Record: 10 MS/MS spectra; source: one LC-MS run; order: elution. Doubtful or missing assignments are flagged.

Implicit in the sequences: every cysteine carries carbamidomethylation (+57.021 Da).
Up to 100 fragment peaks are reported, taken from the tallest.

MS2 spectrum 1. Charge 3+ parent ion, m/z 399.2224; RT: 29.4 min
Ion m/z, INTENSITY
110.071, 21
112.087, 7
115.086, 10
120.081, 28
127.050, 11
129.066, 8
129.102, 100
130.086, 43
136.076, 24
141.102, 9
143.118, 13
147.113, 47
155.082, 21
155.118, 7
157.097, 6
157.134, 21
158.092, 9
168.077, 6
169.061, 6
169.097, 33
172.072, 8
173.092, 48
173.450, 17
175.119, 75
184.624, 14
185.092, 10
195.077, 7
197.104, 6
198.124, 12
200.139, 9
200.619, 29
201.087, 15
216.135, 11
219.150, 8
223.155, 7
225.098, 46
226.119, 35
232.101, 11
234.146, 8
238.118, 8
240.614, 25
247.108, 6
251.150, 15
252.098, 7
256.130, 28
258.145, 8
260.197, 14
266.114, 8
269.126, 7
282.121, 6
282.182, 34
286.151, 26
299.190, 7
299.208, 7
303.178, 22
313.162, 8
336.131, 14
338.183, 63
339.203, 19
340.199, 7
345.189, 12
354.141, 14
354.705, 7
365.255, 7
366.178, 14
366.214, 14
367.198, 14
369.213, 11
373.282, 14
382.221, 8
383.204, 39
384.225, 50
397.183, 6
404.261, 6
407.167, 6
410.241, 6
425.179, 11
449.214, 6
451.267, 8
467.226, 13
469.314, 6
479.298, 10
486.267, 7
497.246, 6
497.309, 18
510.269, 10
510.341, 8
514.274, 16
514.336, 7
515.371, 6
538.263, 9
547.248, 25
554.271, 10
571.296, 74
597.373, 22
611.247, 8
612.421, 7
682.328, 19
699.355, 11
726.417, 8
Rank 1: KSPALQGNPQR - 0.99
Mass error: -1.3 ppm | Intensity explained: 35%
Ions assigned: 175.119 is y1, 303.178 is y2, 200.619 is y3(2+), 514.274 is y4, 571.296 is y5, 286.151 is y5(2+), 699.355 is y6, 216.135 is b2, 157.097 is b3(2+), 384.225 is b4, 497.309 is b5, 158.092 is y1-NH3, 382.221 is y3-H2O, 383.204 is y3-NH3, 497.246 is y4-NH3, 554.271 is y5-NH3, 682.328 is y6-NH3, 198.124 is b2-H2O, 366.214 is b4-H2O, 367.198 is b4-NH3, 479.298 is b5-H2O, 469.314 is a5, 238.118 is internal-SPA-H2O, 256.130 is internal-SPA, 269.126 is internal-GNP, 282.182 is internal-PAL, 369.213 is internal-SPAL, 397.183 is internal-QGNP, 410.241 is internal-PALQ, 112.087 is imm. R-NH3
Further peaks fit a co-eluting peptide: AESHLLK/2 at m/z 399.23, with 147.113 is y1, 201.087 is b2, 260.197 is y2, 373.282 is y3, 425.179 is b4, 510.341 is y4, 538.263 is b5, 597.373 is y5, 726.417 is y6

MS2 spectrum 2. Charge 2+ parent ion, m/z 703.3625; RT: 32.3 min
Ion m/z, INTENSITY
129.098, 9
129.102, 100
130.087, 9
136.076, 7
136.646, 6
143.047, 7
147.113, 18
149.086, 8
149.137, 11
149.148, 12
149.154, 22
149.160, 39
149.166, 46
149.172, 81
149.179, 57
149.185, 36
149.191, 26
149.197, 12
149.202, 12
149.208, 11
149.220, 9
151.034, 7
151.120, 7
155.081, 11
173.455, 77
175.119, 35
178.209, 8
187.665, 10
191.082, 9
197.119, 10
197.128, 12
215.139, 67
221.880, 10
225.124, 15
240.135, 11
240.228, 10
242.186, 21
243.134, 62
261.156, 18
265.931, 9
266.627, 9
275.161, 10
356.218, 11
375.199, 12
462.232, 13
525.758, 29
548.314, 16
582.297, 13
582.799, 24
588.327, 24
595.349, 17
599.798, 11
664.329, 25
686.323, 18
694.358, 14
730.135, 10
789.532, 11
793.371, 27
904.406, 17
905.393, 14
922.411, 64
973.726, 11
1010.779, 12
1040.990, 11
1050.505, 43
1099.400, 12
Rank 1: EIIKEETTSNNK - 0.99
Mass error: +0.6 ppm | Intensity explained: 41%
Ions assigned: 147.113 is y1, 261.156 is y2, 375.199 is y3, 462.232 is y4, 664.329 is y6, 793.371 is y7, 922.411 is y8, 1050.505 is y9, 525.758 is y9(2+), 582.297 is y10(2+), 243.134 is b2, 356.218 is b3, 129.102 is y1-H2O, 130.087 is y1-NH3, 904.406 is y8-H2O, 905.393 is y8-NH3, 225.124 is b2-H2O, 595.349 is b5-H2O, 215.139 is a2, 694.358 is precursor-H2O(2+)

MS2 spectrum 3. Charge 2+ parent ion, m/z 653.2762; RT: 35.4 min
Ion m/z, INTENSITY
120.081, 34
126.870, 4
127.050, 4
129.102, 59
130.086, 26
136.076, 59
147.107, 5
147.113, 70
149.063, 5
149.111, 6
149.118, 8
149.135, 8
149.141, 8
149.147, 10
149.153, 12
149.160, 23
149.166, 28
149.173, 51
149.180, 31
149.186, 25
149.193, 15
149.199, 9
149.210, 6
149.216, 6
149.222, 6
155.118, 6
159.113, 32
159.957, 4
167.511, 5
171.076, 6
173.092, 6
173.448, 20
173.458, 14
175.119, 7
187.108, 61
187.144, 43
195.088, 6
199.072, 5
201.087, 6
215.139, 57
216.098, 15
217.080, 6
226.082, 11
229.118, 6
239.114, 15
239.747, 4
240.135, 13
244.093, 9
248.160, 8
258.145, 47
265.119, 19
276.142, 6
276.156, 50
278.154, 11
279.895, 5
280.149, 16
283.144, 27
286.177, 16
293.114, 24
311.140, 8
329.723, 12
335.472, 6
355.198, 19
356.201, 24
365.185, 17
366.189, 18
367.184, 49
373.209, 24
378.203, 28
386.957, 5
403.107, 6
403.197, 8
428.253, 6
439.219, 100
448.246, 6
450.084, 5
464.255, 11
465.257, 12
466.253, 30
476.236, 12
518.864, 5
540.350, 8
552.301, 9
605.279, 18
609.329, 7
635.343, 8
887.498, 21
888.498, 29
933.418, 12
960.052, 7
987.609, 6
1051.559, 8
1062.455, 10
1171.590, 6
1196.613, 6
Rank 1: NEEDNVEAEEK - 0.99
Mass error: +0.8 ppm | Intensity explained: 20%
Ions assigned: 147.113 is y1, 276.156 is y2, 476.236 is y4, 605.279 is y5, 933.418 is y8, 1062.455 is y9, 244.093 is b2, 129.102 is y1-H2O, 130.086 is y1-NH3, 258.145 is y2-H2O, 226.082 is b2-H2O, 216.098 is a2

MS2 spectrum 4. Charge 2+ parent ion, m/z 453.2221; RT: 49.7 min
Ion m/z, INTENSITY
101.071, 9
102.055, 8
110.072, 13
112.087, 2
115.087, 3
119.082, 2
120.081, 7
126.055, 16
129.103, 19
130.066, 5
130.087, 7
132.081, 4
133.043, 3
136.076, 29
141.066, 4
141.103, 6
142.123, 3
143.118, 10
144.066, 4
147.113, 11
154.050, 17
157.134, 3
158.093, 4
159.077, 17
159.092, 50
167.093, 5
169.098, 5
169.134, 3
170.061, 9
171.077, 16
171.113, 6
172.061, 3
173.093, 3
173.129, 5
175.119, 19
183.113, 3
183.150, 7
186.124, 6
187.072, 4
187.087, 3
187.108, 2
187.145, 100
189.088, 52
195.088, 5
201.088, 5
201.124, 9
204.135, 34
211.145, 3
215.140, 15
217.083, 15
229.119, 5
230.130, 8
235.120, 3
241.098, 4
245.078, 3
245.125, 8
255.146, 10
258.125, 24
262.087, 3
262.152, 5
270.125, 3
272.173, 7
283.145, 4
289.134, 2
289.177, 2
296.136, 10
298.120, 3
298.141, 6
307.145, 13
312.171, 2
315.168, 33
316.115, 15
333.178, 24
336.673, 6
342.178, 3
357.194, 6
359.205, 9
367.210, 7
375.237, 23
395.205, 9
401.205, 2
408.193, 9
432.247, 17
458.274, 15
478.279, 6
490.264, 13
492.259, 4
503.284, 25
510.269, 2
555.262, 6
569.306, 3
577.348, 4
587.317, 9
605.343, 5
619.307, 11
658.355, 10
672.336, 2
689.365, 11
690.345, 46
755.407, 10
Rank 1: SEWAVEGK - 0.99
Mass error: +0.7 ppm | Intensity explained: 31%
Ions assigned: 147.113 is y1, 204.135 is y2, 333.178 is y3, 432.247 is y4, 503.284 is y5, 689.365 is y6, 217.083 is b2, 129.103 is y1-H2O, 130.087 is y1-NH3, 186.124 is y2-H2O, 187.108 is y2-NH3, 315.168 is y3-H2O, 672.336 is y6-NH3, 336.673 is y6-NH3(2+), 555.262 is b5-H2O, 189.088 is a2, 357.194 is internal-WAV, 102.055 is imm. E, 159.092 is imm. W
Further peaks fit a co-eluting peptide: TLAEDISR/2 at m/z 452.74, with 175.119 is y1, 215.140 is b2, 262.152 is y2, 375.237 is y3, 490.264 is y4, 619.307 is y5, 690.345 is y6

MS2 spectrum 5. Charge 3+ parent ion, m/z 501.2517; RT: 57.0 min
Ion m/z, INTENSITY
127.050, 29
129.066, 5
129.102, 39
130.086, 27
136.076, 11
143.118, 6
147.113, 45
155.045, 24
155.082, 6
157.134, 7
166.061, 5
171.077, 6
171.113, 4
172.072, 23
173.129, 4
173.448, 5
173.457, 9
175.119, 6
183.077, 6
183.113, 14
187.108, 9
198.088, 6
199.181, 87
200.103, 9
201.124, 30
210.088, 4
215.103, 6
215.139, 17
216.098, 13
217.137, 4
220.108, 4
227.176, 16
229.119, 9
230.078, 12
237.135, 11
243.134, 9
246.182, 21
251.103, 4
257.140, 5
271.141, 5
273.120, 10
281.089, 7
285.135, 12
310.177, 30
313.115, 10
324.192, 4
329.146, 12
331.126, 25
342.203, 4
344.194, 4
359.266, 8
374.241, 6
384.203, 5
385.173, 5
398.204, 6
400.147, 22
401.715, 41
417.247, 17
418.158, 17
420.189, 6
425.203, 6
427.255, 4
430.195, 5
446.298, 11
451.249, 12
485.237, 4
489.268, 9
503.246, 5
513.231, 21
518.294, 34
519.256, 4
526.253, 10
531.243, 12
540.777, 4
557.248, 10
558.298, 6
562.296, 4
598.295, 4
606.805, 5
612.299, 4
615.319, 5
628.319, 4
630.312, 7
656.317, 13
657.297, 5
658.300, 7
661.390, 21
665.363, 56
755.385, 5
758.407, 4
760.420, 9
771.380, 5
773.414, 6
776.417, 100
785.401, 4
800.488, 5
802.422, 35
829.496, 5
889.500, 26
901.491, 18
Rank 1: GNTNDVVHFTGNVK - 0.99
Mass error: +0.8 ppm | Intensity explained: 37%
Ions assigned: 147.113 is y1, 246.182 is y2, 417.247 is y4, 518.294 is y5, 665.363 is y6, 802.422 is y7, 401.715 is y7(2+), 901.491 is y8, 451.249 is y8(2+), 558.298 is y10(2+), 615.319 is y11(2+), 172.072 is b2, 273.120 is b3, 129.102 is y1-H2O, 130.086 is y1-NH3, 785.401 is y7-NH3, 606.805 is y11-NH3(2+), 155.045 is b2-NH3, 271.141 is internal-GNV, 313.115 is internal-TND-H2O, 329.146 is internal-NDV, 331.126 is internal-TND, 384.203 is internal-VHF, 420.189 is internal-FTGN, 430.195 is internal-TNDV

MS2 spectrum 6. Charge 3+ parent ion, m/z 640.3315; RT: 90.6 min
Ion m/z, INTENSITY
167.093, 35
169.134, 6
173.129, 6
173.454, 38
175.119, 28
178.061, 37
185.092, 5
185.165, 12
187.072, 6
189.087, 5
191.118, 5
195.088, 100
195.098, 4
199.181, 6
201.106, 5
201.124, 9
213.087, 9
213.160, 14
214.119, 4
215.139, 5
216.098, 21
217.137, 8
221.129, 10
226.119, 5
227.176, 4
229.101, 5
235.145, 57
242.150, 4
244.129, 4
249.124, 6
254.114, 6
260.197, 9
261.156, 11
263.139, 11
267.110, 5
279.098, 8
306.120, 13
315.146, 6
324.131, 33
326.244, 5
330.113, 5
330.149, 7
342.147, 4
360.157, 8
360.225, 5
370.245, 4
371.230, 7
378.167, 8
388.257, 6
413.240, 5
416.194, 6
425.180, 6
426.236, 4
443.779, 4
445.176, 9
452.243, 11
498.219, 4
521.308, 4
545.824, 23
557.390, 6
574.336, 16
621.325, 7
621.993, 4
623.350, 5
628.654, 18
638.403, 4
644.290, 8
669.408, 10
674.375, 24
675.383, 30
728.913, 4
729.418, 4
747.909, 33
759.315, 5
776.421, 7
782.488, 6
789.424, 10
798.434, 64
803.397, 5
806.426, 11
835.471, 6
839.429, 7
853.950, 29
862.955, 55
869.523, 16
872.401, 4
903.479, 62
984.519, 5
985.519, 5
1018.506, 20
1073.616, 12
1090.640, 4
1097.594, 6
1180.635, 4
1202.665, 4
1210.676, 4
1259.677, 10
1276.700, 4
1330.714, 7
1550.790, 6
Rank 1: GHETFAGEGFSLELIRR - 0.50 / GHETFAGEGFSIELIRR - 0.50
Leucine and isoleucine cannot be told apart here.
Ions assigned for the first candidate: 175.119 is y1, 557.390 is y4, 443.779 is y7(2+), 1090.640 is y9, 545.824 is y9(2+), 1276.700 is y11, 674.375 is y12(2+), 747.909 is y13(2+), 798.434 is y14(2+), 862.955 is y15(2+), 621.325 is y16(3+), 195.088 is b2, 324.131 is b3, 425.180 is b4, 669.408 is y5-NH3, 782.488 is y6-NH3, 869.523 is y7-NH3, 1073.616 is y9-NH3, 1202.665 is y10-NH3, 1259.677 is y11-NH3, 1330.714 is y12-NH3, 789.424 is y14-H2O(2+), 853.950 is y15-H2O(2+), 306.120 is b3-H2O, 167.093 is a2, 173.129 is internal-SL-CO, 187.072 is internal-GE, 199.181 is internal-LI-CO, 201.124 is internal-SL, 221.129 is internal-TF-CO, 227.176 is internal-LI, 249.124 is internal-TF, 267.110 is internal-HE
Further peaks fit a co-eluting peptide: VYDPMTWQLK/2 at m/z 640.82, with 260.197 is y2, 263.139 is b2, 378.167 is b3, 388.257 is y3, 574.336 is y4, 675.383 is y5, 806.426 is y6, 903.479 is y7, 1018.506 is y8

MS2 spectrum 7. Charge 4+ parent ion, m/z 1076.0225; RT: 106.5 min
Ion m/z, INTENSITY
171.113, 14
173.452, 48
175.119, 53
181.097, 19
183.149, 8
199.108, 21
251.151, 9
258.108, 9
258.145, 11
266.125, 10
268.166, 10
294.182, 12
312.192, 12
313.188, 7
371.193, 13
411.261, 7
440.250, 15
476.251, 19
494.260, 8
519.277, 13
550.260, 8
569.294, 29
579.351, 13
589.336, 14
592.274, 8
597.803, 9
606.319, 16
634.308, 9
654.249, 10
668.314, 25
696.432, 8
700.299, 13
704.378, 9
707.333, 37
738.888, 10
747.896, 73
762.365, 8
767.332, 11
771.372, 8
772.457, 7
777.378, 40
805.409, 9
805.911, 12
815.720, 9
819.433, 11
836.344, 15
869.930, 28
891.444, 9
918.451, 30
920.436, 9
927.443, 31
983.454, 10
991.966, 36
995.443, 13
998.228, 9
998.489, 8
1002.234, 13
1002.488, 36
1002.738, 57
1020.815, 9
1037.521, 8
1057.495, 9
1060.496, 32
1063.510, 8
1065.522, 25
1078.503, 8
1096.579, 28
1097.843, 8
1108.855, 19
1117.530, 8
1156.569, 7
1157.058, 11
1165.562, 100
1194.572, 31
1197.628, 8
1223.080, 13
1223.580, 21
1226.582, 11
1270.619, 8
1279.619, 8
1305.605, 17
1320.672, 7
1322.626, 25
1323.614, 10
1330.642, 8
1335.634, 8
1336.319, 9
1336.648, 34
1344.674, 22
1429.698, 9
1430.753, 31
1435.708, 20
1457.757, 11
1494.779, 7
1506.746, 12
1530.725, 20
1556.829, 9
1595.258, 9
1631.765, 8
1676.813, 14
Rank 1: [Gln->pyro-Glu]-QAIPTIQEIHQSDADLLDPLHEDEDSPVPGLTHRYPDR - 0.90
Mass error: -1.5 ppm | Intensity explained: 57%
Ions assigned: 175.119 is y1, 550.260 is y4, 606.319 is y10(2+), 704.378 is y12(2+), 1494.779 is y13, 747.896 is y13(2+), 805.409 is y14(2+), 869.930 is y15(2+), 927.443 is y16(2+), 991.966 is y17(2+), 1060.496 is y18(2+), 707.333 is y18(3+), 1165.562 is y20(2+), 777.378 is y20(3+), 1223.080 is y21(2+), 815.720 is y21(3+), 1279.619 is y22(2+), 1108.855 is y29(3+), 1002.234 is y35(4+), 494.260 is b5, 597.803 is y10-NH3(2+), 738.888 is y13-H2O(2+), 983.454 is y17-NH3(2+), 1157.058 is y20-NH3(2+), 1270.619 is y22-H2O(2+), 476.251 is b5-H2O, 589.336 is b6-H2O, 1096.579 is b10-H2O, 268.166 is a3, 171.113 is internal-GL, 181.097 is internal-PT-H2O, 199.108 is internal-PT, 251.151 is internal-IH, 258.108 is internal-QE, 266.125 is internal-HQ, 294.182 is internal-PVP, 312.192 is internal-IPT, 371.193 is internal-IQE, 440.250 is internal-PTIQ, 569.294 is internal-PTIQE, 592.274 is internal-PLHED, 805.911 is y14(2+) iso1, 1002.488 is y35(4+) iso1, 1002.738 is y35(4+) iso2, 1223.580 is y21(2+) iso1
Further peaks fit a co-eluting peptide: SLGMEEALQEFGVQDGDTVK/2 at m/z 1077.01, with 258.145 is b3, 519.277 is y5, 634.308 is y6, 762.365 is y7, 918.451 is y9, 1065.522 is y10, 1194.572 is y11, 1322.626 is y12, 1435.708 is y13, 1506.746 is y14

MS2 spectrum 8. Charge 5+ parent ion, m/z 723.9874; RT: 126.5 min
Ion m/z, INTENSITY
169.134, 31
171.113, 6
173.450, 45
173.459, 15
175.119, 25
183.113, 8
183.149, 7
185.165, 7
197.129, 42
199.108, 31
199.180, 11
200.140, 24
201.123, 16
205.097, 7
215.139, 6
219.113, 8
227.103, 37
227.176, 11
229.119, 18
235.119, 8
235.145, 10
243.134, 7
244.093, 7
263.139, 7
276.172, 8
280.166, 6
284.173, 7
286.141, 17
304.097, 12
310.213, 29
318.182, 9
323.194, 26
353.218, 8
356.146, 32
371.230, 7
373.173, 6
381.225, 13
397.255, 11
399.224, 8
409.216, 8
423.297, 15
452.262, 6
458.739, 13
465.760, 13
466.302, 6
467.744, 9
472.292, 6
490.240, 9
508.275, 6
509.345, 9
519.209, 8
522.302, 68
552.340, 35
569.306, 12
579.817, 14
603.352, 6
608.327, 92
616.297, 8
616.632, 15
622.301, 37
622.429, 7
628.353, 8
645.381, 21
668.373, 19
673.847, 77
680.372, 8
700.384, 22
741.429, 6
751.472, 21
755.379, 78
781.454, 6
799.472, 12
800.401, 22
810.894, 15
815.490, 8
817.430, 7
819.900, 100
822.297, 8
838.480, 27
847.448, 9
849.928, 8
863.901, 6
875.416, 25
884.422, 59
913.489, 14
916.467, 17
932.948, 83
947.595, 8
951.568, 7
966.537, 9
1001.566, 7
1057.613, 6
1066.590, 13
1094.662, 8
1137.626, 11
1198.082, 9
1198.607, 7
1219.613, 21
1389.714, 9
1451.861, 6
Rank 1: AKPVILEPVFKVEVTTPEEYMGDIIGDLNSRR - 0.99
Mass error: -0.3 ppm | Intensity explained: 70%
Ions assigned: 175.119 is y1, 645.381 is y5, 323.194 is y5(2+), 817.430 is y7, 409.216 is y7(2+), 465.760 is y8(2+), 522.302 is y9(2+), 579.817 is y10(2+), 608.327 is y11(2+), 673.847 is y12(2+), 755.379 is y13(2+), 819.900 is y14(2+), 884.422 is y15(2+), 932.948 is y16(2+), 622.301 is y16(3+), 200.140 is b2, 509.345 is b5, 622.429 is b6, 751.472 is b7, 947.595 is b9, 1094.662 is b10, 628.353 is y5-NH3, 800.401 is y7-NH3, 913.489 is y8-NH3, 810.894 is y14-H2O(2+), 875.416 is y15-H2O(2+), 183.113 is b2-NH3, 280.166 is b3-NH3, 169.134 is internal-PV-CO, 171.113 is internal-IG, 197.129 is internal-PV, 199.108 is internal-TP, 199.180 is internal-IL-CO, 201.123 is internal-VT, 215.139 is internal-LE-CO, 227.103 is internal-EP, 227.176 is internal-IL, 229.119 is internal-VE, 243.134 is internal-LE, 276.172 is internal-FK, 286.141 is internal-GDI, 304.097 is internal-MGD, 310.213 is internal-PVI, 356.146 is internal-PEE, 399.224 is internal-VTTP, 423.297 is internal-PVIL, 472.292 is internal-PVFK, 519.209 is internal-PEEY, 552.340 is internal-PVILE

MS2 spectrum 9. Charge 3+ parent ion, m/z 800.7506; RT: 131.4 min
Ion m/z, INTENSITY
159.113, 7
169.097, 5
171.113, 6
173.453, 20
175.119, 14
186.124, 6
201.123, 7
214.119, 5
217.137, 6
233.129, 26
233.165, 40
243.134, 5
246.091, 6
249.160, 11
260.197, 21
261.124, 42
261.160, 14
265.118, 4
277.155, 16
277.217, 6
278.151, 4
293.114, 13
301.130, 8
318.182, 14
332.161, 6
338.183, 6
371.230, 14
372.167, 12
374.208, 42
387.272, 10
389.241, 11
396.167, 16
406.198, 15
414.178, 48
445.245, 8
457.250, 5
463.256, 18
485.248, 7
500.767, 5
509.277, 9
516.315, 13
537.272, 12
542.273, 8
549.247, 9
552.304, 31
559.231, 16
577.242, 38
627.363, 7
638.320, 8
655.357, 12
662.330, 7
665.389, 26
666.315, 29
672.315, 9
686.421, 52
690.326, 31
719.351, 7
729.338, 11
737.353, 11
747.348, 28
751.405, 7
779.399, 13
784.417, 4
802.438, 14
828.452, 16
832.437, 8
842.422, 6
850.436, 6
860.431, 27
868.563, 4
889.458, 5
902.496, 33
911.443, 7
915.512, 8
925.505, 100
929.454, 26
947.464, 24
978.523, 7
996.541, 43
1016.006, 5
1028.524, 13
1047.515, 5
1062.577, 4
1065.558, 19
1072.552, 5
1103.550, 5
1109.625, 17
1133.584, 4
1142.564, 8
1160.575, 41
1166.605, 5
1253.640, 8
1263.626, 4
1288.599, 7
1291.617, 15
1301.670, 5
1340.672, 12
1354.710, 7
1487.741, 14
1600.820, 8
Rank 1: EFHYIGLSVGGMLAPYLYELK - 0.99
Mass error: +2.7 ppm | Intensity explained: 67%
Ions assigned: 260.197 is y2, 389.241 is y3, 552.304 is y4, 665.389 is y5, 828.452 is y6, 925.505 is y7, 463.256 is y7(2+), 996.541 is y8, 1109.625 is y9, 1354.710 is y12, 414.178 is b3, 577.242 is b4, 690.326 is b5, 747.348 is b6, 860.431 is b7, 947.464 is b8, 1103.550 is b10, 1160.575 is b11, 1291.617 is b12, 371.230 is y3-H2O, 978.523 is y8-H2O, 396.167 is b3-H2O, 559.231 is b4-H2O, 672.315 is b5-H2O, 729.338 is b6-H2O, 842.422 is b7-H2O, 929.454 is b8-H2O, 1028.524 is b9-H2O, 1142.564 is b11-H2O, 549.247 is a4, 662.330 is a5, 719.351 is a6, 832.437 is a7, 1263.626 is a12, 169.097 is internal-AP, 171.113 is internal-IG, 201.123 is internal-LS, 214.119 is internal-VGG, 233.129 is internal-PY-CO, 243.134 is internal-EL, 246.091 is internal-GGM, 249.160 is internal-YI-CO, 261.124 is internal-PY, 265.118 is internal-YE-CO, 277.155 is internal-YI, 293.114 is internal-YE, 301.130 is internal-HY, 332.161 is internal-APY, 374.208 is internal-PYL, 406.198 is internal-LYE, 445.245 is internal-LAPY, 537.272 is internal-PYLY, 666.315 is internal-PYLYE, 779.399 is internal-PYLYEL

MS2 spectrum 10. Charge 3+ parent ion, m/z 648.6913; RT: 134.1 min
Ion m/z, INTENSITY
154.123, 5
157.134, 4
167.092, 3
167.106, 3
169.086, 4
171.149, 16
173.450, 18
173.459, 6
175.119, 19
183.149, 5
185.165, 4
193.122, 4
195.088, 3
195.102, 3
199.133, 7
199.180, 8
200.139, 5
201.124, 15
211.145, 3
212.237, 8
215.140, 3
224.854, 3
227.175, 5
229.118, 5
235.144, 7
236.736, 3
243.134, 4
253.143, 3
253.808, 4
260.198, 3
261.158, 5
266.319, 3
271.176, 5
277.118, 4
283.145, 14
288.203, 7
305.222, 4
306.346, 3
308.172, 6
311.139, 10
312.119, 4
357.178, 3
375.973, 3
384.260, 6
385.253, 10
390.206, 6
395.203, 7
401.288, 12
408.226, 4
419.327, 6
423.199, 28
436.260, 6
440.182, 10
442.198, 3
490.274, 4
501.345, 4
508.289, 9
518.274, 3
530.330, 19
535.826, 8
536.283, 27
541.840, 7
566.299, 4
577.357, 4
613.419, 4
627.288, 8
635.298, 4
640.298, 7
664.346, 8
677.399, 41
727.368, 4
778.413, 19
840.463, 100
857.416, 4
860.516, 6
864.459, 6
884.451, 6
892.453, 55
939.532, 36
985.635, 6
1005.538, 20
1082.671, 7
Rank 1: DIGHIIENIVYFELLR - 0.99
Mass error: +0.2 ppm | Intensity explained: 66%
Ions assigned: 175.119 is y1, 288.203 is y2, 401.288 is y3, 530.330 is y4, 677.399 is y5, 840.463 is y6, 939.532 is y7, 229.118 is b2, 423.199 is b4, 536.283 is b5, 778.413 is b7, 892.453 is b8, 1005.538 is b9, 271.176 is y2-NH3, 384.260 is y3-NH3, 518.274 is b5-H2O, 201.124 is a2, 395.203 is a4, 508.289 is a5, 864.459 is a8, 167.092 is internal-GH-CO, 195.088 is internal-GH, 199.180 is internal-II-CO, 215.140 is internal-IE-CO, 227.175 is internal-II, 243.134 is internal-IE, 277.118 is internal-FE, 283.145 is internal-YF-CO, 308.172 is internal-IGH, 311.139 is internal-YF, 357.178 is internal-IEN, 390.206 is internal-FEL, 440.182 is internal-YFE

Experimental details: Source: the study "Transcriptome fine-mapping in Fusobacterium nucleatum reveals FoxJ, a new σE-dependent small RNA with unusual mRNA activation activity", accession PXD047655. organism=Fusobacterium nucleatum subsp. nucleatum ATCC 23726. Proteins were proteolysed with trypsin. How were the spectra acquired? On Orbitrap Fusion, using HCD.